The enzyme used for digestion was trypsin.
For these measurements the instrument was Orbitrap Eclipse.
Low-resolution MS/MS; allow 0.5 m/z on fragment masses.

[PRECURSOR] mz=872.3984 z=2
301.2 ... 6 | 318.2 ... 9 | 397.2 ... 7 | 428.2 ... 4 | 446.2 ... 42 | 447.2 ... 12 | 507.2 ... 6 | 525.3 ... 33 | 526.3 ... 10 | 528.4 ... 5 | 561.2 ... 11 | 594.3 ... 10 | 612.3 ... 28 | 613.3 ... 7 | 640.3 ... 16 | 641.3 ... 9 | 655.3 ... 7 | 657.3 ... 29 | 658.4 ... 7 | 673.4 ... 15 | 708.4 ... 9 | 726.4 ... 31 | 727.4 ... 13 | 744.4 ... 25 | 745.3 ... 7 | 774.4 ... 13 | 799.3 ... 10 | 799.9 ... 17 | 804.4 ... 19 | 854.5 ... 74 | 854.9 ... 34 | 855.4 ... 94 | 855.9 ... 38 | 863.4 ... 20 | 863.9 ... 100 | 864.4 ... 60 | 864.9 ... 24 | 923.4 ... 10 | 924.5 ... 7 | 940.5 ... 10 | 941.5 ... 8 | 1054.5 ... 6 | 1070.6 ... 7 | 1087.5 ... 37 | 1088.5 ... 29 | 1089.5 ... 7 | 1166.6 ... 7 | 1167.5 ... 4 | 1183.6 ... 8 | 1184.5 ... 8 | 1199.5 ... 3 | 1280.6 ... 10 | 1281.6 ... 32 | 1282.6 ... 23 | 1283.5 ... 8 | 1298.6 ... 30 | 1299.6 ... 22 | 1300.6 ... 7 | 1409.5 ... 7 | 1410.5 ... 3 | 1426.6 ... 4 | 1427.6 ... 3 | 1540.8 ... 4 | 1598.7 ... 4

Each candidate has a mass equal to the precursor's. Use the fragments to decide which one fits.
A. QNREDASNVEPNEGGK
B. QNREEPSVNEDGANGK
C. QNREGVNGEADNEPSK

Choice B, QNREEPSVNEDGANGK. Matches among the b and y ions: 4 for A, 15 for B and 5 for C.

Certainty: secure
Explained peaks:
ion	m/z
y3	318.2
y5	446.2
y6	561.2
y8	804.4
y11	1087.5
b5	657.3
b8	940.5
b9	1054.5
b10	1183.6
b11	1298.6
b13	1426.6
b14	1540.8
y3-NH3	301.2
y5-H2O	428.2
y11-NH3	1070.6
y12-NH3	1199.5
y15-NH3	1598.7
b5-NH3	640.3
b8-NH3	923.4
b10-NH3	1166.6
b11-H2O	1280.6
b11-NH3	1281.6
b13-NH3	1409.5
a6	726.4
y13 2+ or y7-NH3	673.4
b15 2+ or y15-H2O 2+	799.3
prec-H2O 2+	863.4
y5 iso1	447.2
b5-NH3 iso1	641.3
b5 iso1	658.4
b8-NH3 iso1	924.5
y11 iso1	1088.5
b10-NH3 iso1	1167.5
b11-NH3 iso1	1282.6
b11 iso1	1299.6
b13-NH3 iso1	1410.5
b13 iso1	1427.6